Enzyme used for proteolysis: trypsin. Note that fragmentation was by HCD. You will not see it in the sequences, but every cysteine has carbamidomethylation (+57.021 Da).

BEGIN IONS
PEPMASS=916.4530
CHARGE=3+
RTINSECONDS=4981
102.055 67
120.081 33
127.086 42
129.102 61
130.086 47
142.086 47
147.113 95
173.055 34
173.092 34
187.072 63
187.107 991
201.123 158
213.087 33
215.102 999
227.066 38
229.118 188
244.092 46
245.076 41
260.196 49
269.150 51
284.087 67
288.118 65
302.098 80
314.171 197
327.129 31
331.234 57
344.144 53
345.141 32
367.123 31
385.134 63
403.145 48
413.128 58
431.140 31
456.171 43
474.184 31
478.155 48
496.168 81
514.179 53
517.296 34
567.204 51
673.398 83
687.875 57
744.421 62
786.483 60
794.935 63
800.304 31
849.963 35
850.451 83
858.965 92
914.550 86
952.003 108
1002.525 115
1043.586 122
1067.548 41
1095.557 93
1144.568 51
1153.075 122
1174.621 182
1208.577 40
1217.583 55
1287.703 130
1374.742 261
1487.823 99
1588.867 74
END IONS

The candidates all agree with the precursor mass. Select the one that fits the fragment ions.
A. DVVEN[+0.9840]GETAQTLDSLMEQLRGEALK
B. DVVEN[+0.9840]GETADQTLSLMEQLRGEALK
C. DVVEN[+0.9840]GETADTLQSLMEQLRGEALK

Which one? B, DVVEN[+0.9840]GETADQTLSLMEQLRGEALK.

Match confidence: 99%
Peaks accounted for:
- b2, 215.102
- a2, 187.107
- y12, 1374.742
- b3, 314.171
- int(VE), 229.118
- y10, 1174.621
- int(LS), 201.123
- y11, 1287.703
- y21++, 1153.075
- y9, 1043.586
- y18++, 1002.525
- y17++, 952.003
- y13, 1487.823
- y1, 147.113
- y20++, 1095.557
- y15++, 858.965
- y8, 914.550
- y15-NH3++, 850.451
- y6, 673.398
- int(EN[+0.9840]G), 302.098
- y14, 1588.867
- imm(E), 102.055
- int(EN[+0.9840]G-H2O), 284.087
- int(GET), 288.118
- int(GE), 187.072
- y14++, 794.935
- y13++, 744.421
- y1-H2O, 129.102
- y7, 786.483
- y12++, 687.875
- y3, 331.234
- y22++, 1217.583
- int(VEN[+0.9840]), 344.144
- y21-NH3++, 1144.568
- y2, 260.196
- int(N[+0.9840]GET), 403.145
- y1-NH3, 130.086
- int(DQ), 244.092
- int(EN[+0.9840]), 245.076
- y22-H2O++, 1208.577
- int(EN[+0.9840]-H2O), 227.066
- y15-H2O++, 849.963
- y5, 517.296
- int(TA), 173.092
- int(N[+0.9840]G), 173.055
- int(DQT), 345.141
- int(EN[+0.9840]GE), 431.140
- int(DQT-H2O), 327.129